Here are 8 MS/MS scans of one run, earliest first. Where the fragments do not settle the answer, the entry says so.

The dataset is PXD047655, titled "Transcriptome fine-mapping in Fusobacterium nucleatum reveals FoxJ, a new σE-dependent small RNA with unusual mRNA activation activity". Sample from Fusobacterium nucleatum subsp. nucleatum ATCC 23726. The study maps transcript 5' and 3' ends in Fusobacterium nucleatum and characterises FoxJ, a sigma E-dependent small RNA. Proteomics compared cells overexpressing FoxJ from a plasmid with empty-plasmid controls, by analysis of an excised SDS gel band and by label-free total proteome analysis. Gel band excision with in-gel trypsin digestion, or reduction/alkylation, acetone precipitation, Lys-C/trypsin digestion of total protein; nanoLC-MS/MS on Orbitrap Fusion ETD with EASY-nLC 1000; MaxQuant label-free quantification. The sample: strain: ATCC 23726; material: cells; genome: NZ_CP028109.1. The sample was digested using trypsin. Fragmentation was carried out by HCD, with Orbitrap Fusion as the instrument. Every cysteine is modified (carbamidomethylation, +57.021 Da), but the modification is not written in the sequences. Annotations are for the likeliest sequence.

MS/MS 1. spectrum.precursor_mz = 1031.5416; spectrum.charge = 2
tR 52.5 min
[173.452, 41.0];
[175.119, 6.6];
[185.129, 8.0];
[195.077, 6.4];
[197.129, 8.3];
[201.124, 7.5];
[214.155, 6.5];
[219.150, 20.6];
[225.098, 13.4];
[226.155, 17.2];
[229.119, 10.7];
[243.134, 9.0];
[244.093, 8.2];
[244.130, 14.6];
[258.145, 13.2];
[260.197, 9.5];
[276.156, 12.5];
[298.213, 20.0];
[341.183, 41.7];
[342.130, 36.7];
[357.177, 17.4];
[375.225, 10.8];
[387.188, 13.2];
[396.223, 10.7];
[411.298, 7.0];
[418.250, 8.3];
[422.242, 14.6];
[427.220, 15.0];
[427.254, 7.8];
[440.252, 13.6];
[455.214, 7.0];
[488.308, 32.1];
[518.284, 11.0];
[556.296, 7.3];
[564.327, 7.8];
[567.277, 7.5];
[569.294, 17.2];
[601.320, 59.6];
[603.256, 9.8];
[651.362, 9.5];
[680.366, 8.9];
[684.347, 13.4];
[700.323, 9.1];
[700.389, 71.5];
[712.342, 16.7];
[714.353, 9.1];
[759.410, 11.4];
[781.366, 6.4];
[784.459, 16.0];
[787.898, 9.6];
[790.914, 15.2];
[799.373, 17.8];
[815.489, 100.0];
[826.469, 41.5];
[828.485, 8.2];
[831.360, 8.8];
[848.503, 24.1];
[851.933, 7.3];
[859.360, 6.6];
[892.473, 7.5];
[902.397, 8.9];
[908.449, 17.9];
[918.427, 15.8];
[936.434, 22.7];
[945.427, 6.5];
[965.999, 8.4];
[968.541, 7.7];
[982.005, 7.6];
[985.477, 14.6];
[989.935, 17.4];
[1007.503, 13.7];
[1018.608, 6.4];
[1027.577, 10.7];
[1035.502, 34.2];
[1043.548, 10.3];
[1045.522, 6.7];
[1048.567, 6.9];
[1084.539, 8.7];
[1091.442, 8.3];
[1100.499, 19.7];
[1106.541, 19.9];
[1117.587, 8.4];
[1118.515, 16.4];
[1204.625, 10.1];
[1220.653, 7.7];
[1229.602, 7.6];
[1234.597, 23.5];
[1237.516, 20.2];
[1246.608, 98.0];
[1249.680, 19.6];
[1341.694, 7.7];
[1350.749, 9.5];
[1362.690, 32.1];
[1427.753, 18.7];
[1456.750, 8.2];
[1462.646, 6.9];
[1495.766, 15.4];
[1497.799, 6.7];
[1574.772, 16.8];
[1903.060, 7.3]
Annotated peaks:
| m/z | ion |
|---|---|
| 488.308 | y4 |
| 700.389 | y6 +PN(deam) |
| 828.485 | y7 +K |
| 1027.577 | y9 +AQ |
| 1350.749 | y12 +SHV |
| 982.005 | y18^2+ |
| 712.342 | b7 |
| 799.373 | b8 +S |
| 936.434 | b9 +H |
| 1035.502 | b10 +V |
| 1106.541 | b11 +A |
| 1234.597 | b12 +Q |
| 1362.690 | b13 +K |
| 1574.772 | b15 +PN(deam) |
| 787.898 | b15^2+ |
| 851.933 | b16^2+ +K |
| 965.999 | b18^2+ +VE |
| 243.134 | y2-H2O |
| 781.366 | b8-H2O |
| 918.427 | b9-H2O |
| 892.473 | b17-H2O^2+ |
| 219.150 | a2 |
| 684.347 | a7 |
| 1007.503 | a10 |
| 341.183 | int(KPN(deam)) |
| 440.252 | int(PN(deam)KV) |
| 569.294 | int(PN(deam)KVE) |
Candidate sequences:
* VFAGAEHSHVAQKPN(deam)KVEL | 0.98

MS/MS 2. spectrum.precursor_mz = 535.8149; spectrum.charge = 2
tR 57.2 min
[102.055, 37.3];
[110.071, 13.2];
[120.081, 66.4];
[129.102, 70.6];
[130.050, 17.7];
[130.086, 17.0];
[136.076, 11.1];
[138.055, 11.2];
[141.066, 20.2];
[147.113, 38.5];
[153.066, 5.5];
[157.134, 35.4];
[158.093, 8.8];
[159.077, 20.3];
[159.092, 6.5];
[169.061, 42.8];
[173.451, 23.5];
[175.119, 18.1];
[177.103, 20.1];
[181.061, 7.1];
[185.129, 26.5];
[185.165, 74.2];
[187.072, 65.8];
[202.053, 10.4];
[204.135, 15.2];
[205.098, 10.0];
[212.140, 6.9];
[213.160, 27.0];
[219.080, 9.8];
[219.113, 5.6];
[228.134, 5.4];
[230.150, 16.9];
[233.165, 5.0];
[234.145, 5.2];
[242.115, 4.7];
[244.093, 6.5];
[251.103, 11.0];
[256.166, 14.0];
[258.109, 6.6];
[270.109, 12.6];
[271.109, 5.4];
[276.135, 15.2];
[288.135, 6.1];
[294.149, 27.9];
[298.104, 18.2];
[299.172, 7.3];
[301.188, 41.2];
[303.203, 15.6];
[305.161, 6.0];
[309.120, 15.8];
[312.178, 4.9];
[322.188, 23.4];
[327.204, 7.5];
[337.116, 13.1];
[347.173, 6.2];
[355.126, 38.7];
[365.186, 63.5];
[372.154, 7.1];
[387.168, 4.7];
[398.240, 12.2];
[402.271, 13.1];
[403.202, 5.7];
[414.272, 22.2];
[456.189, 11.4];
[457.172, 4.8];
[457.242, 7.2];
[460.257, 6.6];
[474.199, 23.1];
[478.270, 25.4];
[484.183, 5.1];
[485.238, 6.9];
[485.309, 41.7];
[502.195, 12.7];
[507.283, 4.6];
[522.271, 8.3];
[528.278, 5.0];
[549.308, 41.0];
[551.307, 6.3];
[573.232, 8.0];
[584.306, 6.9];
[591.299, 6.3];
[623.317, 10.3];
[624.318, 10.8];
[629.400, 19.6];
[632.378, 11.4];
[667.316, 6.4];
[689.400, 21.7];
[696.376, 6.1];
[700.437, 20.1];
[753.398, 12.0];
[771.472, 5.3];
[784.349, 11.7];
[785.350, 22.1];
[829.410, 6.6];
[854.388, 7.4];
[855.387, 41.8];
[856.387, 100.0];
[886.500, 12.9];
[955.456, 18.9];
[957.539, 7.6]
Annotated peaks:
| m/z | ion |
|---|---|
| 147.113 | y1 +K |
| 204.135 | y2 +G |
| 303.203 | y3 +V |
| 402.271 | y4 +V |
| 629.400 | y7 +GGI |
| 700.437 | y8 +A |
| 771.472 | y9 +A |
| 886.500 | y10 +N(deam) |
| 957.539 | y11 +A |
| 185.129 | b2 +IA |
| 129.102 | y1-H2O |
| 130.086 | y1-NH3 |
| 157.134 | a2 |
Candidate sequences:
* IAN(deam)AAGGIVVGK | 0.90

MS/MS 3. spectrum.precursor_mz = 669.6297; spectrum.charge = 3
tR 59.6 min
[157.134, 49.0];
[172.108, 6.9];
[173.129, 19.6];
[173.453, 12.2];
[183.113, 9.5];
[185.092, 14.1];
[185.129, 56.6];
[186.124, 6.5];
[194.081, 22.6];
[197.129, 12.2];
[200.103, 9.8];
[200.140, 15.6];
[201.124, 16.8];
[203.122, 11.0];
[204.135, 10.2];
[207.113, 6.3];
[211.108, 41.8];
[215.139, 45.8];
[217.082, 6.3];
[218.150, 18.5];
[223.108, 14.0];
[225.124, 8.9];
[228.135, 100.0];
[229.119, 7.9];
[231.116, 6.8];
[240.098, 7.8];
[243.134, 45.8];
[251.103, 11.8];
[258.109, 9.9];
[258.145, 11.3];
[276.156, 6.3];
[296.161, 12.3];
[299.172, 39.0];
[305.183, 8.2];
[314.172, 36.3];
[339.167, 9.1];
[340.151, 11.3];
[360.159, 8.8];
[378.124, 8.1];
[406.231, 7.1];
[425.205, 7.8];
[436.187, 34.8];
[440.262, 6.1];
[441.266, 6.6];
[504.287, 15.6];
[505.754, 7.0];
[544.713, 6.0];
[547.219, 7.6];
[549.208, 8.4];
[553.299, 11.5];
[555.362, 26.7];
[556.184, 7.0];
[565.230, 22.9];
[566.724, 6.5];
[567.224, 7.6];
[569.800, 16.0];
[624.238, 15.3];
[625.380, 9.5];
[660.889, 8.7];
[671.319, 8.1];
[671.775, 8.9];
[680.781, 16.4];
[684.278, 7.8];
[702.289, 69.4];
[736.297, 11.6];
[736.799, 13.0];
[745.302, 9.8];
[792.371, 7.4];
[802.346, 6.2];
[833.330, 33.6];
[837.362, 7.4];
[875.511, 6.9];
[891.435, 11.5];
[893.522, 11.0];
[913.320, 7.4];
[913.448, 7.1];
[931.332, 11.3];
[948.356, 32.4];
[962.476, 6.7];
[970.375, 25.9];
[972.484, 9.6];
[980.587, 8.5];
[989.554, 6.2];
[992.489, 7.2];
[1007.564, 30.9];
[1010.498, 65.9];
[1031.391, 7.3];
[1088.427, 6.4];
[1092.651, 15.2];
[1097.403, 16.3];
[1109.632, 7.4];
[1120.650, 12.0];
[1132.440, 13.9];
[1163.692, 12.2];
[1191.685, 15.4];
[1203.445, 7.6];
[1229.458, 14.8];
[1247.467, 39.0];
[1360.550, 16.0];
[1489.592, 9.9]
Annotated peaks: no ion series assigned
Candidate sequences: none found

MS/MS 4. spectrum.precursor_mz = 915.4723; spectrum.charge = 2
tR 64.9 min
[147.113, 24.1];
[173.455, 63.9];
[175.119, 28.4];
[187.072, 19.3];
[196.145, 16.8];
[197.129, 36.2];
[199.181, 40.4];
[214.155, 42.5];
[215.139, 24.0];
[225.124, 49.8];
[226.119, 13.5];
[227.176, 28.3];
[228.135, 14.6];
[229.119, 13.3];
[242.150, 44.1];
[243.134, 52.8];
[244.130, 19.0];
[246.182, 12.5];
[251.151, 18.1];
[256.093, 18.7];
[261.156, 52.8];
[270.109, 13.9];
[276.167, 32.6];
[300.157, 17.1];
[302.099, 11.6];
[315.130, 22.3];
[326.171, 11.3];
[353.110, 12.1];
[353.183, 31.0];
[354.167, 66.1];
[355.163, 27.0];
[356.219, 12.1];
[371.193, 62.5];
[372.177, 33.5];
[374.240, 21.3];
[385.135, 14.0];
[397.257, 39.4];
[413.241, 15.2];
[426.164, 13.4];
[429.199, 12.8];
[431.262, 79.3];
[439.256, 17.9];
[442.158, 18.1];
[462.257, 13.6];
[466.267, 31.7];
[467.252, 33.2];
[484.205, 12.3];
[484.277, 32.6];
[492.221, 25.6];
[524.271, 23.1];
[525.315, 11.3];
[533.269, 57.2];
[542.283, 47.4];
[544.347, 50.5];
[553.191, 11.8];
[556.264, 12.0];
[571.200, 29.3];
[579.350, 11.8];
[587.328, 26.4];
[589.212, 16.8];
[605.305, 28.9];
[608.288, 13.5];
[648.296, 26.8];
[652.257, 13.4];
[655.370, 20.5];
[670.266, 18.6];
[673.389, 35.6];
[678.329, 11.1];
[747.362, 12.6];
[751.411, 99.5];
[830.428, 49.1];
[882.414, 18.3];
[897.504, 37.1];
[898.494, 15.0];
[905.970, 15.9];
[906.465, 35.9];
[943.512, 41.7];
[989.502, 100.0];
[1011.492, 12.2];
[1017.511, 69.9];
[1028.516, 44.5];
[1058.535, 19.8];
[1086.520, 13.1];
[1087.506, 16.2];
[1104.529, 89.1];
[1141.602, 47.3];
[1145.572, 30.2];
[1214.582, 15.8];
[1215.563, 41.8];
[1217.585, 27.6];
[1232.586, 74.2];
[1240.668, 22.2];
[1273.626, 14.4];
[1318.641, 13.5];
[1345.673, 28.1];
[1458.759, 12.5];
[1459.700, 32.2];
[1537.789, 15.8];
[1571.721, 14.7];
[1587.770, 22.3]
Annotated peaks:
| m/z | ion |
|---|---|
| 175.119 | y1 +R |
| 276.167 | y2 +T |
| 533.269 | y4 +QE |
| 648.296 | y5 +D |
| 747.362 | y6 +V |
| 989.502 | y9 +GGK |
| 1232.586 | y11 +EN |
| 1345.673 | y12 +I |
| 1458.759 | y13 +L |
| 242.150 | b2 +QI |
| 371.193 | b3 +E |
| 484.277 | b4 +L |
| 1086.520 | y10-NH3 |
| 1214.582 | y11-H2O |
| 1215.563 | y11-NH3 |
| 608.288 | y11-NH3^2+ |
| 225.124 | b2-NH3 |
| 353.183 | b3-H2O |
| 354.167 | b3-NH3 |
| 466.267 | b4-H2O |
| 467.252 | b4-NH3 |
| 579.350 | b5-H2O |
| 214.155 | a2 |
| 905.970 | precursor-H2O^2+ |
| 906.465 | precursor-NH3^2+ |
| 356.219 | int(IEL) |
Candidate sequences:
* QIELIENGGKVDQETR selected as M+1 | 0.90

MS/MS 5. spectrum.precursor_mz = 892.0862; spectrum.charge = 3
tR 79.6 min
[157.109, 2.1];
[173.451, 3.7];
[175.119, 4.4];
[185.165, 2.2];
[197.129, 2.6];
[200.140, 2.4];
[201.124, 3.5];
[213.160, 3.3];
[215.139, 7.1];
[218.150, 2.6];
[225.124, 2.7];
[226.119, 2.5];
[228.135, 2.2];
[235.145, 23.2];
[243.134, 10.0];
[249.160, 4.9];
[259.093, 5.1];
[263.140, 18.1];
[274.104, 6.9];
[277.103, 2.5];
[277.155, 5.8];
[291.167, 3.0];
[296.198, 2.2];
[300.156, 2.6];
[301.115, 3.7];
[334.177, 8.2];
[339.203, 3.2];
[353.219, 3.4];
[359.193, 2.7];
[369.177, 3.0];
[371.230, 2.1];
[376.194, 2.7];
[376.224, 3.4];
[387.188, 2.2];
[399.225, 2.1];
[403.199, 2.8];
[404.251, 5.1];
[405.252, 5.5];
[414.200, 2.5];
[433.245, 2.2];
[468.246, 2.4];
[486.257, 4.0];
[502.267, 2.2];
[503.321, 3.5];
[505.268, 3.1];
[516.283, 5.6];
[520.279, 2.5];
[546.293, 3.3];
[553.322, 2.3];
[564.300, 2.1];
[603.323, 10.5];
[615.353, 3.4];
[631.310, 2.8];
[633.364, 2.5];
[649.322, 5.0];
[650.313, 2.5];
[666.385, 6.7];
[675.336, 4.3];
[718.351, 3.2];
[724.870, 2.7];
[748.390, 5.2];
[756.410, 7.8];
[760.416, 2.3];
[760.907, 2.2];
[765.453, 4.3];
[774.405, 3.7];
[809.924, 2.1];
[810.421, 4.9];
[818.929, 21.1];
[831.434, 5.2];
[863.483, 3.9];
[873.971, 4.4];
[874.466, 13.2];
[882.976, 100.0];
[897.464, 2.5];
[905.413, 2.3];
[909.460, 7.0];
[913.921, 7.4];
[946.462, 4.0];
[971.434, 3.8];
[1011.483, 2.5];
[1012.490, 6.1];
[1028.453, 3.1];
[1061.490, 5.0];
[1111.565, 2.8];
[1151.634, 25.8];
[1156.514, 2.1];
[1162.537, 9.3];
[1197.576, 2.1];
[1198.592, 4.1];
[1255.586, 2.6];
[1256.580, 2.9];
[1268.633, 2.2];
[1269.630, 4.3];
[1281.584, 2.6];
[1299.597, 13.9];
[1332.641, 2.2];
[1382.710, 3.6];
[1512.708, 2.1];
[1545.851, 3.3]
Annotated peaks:
| m/z | ion |
|---|---|
| 175.119 | y1 +R |
| 376.194 | y3 +SN |
| 603.323 | y5 +NL |
| 718.351 | y6 +D |
| 831.434 | y7 +I |
| 946.462 | y8 +D |
| 1061.490 | y9 +D |
| 1162.537 | y10 +T |
| 1299.597 | y11 +H |
| 1512.708 | y13 +NV |
| 913.921 | y16^2+ +GEQ |
| 971.434 | y17^2+ +N(deam) |
| 1028.453 | y18^2+ +N |
| 1255.586 | y22^2+ |
| 263.140 | b2 +YV |
| 376.224 | b3 +I |
| 505.268 | b4 +E |
| 157.109 | y1-H2O |
| 1281.584 | y11-H2O |
| 905.413 | y16-NH3^2+ |
| 235.145 | a2 |
Candidate sequences:
* YVIELNN(deam)GEQNVHTDDIDNLSNR selected as M+1 | 0.90

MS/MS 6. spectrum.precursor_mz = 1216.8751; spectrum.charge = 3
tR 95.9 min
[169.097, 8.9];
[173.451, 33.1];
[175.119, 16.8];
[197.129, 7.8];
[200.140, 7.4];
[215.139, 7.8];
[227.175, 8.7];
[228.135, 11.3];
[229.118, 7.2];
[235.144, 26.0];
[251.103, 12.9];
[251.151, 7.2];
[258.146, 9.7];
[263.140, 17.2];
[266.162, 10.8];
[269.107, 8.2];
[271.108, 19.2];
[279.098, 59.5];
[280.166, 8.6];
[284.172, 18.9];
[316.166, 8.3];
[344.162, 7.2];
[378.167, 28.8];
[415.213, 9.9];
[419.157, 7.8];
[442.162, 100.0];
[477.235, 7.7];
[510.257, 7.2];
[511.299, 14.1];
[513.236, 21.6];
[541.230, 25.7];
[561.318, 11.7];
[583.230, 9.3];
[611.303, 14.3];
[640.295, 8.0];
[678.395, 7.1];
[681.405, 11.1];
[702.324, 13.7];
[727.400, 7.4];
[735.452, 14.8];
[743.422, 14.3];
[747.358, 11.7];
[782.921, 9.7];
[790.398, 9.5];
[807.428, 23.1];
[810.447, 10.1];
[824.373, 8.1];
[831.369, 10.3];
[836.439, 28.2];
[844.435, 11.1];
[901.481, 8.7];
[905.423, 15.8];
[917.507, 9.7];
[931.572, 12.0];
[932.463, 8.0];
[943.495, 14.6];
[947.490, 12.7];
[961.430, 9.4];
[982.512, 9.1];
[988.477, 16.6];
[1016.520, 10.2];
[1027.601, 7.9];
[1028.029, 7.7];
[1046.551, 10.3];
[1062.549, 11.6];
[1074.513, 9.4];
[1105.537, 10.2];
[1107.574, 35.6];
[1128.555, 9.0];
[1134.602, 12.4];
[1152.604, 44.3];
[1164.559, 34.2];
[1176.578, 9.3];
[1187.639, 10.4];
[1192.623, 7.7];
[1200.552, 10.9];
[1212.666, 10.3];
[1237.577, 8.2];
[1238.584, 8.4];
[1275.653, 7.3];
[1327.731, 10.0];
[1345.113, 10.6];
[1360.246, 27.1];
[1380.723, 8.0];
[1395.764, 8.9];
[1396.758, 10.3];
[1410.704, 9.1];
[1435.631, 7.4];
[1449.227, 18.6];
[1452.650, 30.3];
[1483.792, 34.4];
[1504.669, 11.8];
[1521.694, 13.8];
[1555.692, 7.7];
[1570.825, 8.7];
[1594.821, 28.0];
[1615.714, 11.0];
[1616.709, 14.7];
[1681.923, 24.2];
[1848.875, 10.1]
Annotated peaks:
| m/z | ion |
|---|---|
| 284.172 | y2 +HK |
| 415.213 | y3 +M |
| 702.324 | y6 +GTE |
| 831.369 | y7 +E |
| 1452.650 | y12 |
| 1615.714 | y13 +Y |
| 1345.113 | y22^2+ |
| 279.098 | b2 +YD |
| 442.162 | b3 +Y |
| 541.230 | b4 +V |
| 640.295 | b5 +V |
| 1616.709 | b27^2+ |
| 266.162 | y2-H2O |
| 1435.631 | y12-NH3 |
| 251.103 | a2 |
| 513.236 | a4 |
| 258.146 | int(VSA) |
| 378.167 | int(DYV) |
| 419.157 | int(GTEM) |
| 477.235 | int(DYVV) |
| 583.230 | int(PSCTH) |
Candidate sequences:
* YDYVVSACPSCTHQLHLYPTFFEEGTEMHK selected as M+2 | 0.90

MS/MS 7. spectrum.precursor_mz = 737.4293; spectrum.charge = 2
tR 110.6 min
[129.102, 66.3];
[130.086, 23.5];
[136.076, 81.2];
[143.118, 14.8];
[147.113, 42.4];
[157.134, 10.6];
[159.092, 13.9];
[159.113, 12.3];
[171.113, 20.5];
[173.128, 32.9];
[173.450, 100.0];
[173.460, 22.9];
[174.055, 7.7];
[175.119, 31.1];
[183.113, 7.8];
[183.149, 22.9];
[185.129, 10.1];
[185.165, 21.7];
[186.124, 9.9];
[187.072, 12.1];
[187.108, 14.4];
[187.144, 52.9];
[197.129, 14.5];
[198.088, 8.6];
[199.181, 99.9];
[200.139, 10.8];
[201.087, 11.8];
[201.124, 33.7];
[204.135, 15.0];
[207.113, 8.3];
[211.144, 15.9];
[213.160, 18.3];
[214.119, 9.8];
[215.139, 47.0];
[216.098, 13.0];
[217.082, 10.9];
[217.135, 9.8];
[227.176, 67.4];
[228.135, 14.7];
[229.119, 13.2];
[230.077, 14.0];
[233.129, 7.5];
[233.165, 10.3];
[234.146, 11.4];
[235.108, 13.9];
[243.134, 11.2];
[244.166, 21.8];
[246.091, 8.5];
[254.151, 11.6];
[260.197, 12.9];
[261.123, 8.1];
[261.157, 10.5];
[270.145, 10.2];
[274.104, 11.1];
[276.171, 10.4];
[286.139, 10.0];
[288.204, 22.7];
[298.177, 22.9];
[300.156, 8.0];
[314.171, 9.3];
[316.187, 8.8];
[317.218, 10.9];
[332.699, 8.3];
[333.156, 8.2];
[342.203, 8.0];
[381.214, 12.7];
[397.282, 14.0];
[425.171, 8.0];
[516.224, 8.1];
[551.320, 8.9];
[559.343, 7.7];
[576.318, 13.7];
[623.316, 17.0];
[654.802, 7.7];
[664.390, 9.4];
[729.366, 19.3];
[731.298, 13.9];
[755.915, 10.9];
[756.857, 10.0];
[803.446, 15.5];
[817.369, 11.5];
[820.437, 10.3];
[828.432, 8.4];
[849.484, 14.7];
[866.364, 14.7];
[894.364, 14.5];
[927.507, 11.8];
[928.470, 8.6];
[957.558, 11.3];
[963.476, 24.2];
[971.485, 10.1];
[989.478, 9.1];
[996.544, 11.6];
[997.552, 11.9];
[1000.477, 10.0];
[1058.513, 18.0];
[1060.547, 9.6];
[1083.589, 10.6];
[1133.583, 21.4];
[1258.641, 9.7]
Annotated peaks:
| m/z | ion |
|---|---|
| 147.113 | y1 +K |
| 204.135 | y2 +G |
| 317.218 | y3 +L |
| 576.318 | y5 +QM |
| 803.446 | y8 +GGL |
| 963.476 | y9 +C |
| 1133.583 | y11 +GI |
| 227.176 | b2 +II |
| 397.282 | b4 +IG |
| 129.102 | y1-H2O |
| 130.086 | y1-NH3 |
| 186.124 | y2-H2O |
| 187.108 | y2-NH3 |
| 199.181 | a2 |
| 228.135 | int(GGL) |
Candidate sequences:
* IIIGICGGLQMLGK selected as M+1 | 0.90

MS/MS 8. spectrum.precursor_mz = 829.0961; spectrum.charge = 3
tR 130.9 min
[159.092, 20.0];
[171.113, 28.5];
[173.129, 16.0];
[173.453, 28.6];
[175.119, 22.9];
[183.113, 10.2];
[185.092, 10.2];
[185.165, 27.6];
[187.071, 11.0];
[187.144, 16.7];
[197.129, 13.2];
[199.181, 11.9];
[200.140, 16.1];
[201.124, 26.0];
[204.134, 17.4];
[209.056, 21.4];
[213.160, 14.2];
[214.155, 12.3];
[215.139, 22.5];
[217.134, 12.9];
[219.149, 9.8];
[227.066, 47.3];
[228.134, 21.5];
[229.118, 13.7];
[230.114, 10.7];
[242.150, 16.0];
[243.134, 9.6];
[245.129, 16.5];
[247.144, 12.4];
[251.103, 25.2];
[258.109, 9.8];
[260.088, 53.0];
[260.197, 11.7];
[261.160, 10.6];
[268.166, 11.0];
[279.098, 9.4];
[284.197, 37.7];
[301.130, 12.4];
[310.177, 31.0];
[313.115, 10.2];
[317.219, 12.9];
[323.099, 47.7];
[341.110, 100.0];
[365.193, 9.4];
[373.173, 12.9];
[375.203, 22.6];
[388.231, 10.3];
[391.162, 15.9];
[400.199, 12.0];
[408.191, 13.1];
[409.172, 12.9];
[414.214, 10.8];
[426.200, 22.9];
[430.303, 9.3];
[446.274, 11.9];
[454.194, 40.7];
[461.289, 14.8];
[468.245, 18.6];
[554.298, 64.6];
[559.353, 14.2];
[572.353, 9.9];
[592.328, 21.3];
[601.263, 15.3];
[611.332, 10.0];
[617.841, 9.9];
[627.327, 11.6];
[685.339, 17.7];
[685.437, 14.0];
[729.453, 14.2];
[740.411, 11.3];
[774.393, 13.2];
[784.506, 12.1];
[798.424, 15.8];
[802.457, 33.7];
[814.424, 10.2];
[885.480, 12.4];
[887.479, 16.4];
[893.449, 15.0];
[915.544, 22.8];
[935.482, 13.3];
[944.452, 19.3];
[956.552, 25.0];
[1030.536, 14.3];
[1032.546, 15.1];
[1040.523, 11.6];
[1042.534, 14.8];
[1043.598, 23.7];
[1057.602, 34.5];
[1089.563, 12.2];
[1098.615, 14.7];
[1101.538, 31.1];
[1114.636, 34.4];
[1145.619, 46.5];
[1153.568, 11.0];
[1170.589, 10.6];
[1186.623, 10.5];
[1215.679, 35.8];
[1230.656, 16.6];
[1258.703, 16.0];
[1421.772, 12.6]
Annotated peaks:
| m/z | ion |
|---|---|
| 310.177 | y2 +YK |
| 554.298 | y4 +PF |
| 685.339 | y5 +M |
| 798.424 | y6 +L |
| 935.482 | y7 +H |
| 468.245 | y7^2+ |
| 1145.619 | y9 +PL |
| 1258.703 | y10 +I |
| 1421.772 | y11 +Y |
| 227.066 | b2 +EN(-nh3) |
| 341.110 | b3 +N |
| 454.194 | b4 +I |
| 601.263 | b5 +F |
| 209.056 | b2-H2O |
| 323.099 | b3-H2O |
| 313.115 | a3 |
| 426.200 | a4 |
| 365.193 | int(QVH) |
| 375.203 | int(NIF) |
| 400.199 | int(VHY) |
| 408.191 | int(PFY) |
| 414.214 | int(HYI) |
| 461.289 | int(IPLH) |
| 592.328 | int(PLHLM) |
Candidate sequences:
* EN(-nh3)NIFVQVHYIPLHLMPFYK | 0.70